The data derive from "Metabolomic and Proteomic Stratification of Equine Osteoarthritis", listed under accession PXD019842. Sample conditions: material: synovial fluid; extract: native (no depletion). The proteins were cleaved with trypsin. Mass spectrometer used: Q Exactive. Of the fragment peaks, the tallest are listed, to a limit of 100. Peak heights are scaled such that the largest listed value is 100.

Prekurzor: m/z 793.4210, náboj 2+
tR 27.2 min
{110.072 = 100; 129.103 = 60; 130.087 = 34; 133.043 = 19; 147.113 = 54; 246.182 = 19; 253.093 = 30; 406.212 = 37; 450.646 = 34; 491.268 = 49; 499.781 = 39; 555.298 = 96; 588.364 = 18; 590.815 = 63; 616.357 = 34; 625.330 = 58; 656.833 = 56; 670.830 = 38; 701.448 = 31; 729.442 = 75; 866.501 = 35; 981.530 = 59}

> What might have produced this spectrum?
RAQFILHDQAC(cam)VK - very high

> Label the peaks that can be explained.
110.072 immonium H
129.103 y1-H2O
130.087 y1-NH3
133.043 immonium C(cam)
147.113 y1
246.182 y2
253.093 internal HD
406.212 y3
491.268 b8^2
555.298 b9^2
588.364 a5
590.815 b10^2
616.357 b5
670.830 b11^2
701.448 a6
729.442 b6
866.501 b7
981.530 b8

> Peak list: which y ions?
y1, y2 and y3.